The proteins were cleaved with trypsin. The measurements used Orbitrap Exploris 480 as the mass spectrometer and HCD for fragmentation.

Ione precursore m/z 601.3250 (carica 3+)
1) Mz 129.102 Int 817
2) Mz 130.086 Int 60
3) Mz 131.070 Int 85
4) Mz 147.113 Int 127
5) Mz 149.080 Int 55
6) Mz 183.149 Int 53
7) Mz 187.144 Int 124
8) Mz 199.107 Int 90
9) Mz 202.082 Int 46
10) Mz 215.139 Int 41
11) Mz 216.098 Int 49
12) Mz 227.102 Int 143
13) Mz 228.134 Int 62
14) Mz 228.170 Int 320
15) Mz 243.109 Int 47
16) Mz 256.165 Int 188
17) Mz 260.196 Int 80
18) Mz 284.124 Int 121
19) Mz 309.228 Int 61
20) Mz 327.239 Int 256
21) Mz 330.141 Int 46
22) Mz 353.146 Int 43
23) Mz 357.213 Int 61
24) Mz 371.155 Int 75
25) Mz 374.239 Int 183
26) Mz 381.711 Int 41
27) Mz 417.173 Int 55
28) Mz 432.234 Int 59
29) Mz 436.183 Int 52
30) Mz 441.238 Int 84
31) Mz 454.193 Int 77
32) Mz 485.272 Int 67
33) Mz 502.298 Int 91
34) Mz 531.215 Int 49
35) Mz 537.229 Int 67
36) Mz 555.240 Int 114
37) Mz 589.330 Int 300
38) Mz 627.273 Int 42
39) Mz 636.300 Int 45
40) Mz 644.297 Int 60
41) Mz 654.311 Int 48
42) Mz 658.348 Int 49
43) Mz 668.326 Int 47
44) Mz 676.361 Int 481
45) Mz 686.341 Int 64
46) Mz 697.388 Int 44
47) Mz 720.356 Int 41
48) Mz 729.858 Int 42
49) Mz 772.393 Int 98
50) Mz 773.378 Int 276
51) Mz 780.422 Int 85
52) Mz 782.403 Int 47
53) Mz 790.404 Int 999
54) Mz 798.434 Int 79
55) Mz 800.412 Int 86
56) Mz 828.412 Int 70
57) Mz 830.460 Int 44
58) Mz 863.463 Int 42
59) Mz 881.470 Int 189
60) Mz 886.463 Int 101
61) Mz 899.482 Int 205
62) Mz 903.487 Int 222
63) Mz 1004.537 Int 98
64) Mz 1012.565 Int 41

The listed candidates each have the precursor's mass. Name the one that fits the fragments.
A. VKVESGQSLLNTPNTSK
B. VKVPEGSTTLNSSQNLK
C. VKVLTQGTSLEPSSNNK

B (VKVPEGSTTLNSSQNLK). b and y ions matched: 3 for A, 15 for B and 3 for C.

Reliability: very high
Peak labels:
  790.40 y7
  129.10 y1-H2O
  676.36 y6
  228.17 b2
  589.33 y5
  773.38 y7-NH3
  327.24 b3
  903.49 y8
  899.48 b9
  881.47 b9-H2O
  374.24 y3
  227.10 internal-PE
  147.11 y1
  187.14 internal-TL-CO
  284.12 internal-PEG
  886.46 y8-NH3
  1004.54 y9
  772.39 y7-H2O
  502.30 y4
  199.11 internal-PE-CO
  780.42 b8-H2O
  441.24 b9-H2O²⁺
  260.20 y2
  798.43 b8
  371.16 internal-PEGS
  485.27 y4-NH3
  228.13 internal-LN
  357.21 y3-NH3
  309.23 b3-H2O
  130.09 y1-NH3
  417.17 internal-NSSQ
  658.35 y6-H2O
  216.10 internal-SQ
  243.11 internal-QN
  202.08 internal-NS
  330.14 internal-SQN
  697.39 b7
  729.86 y14-NH3²⁺
  1012.57 b10
  215.14 internal-TL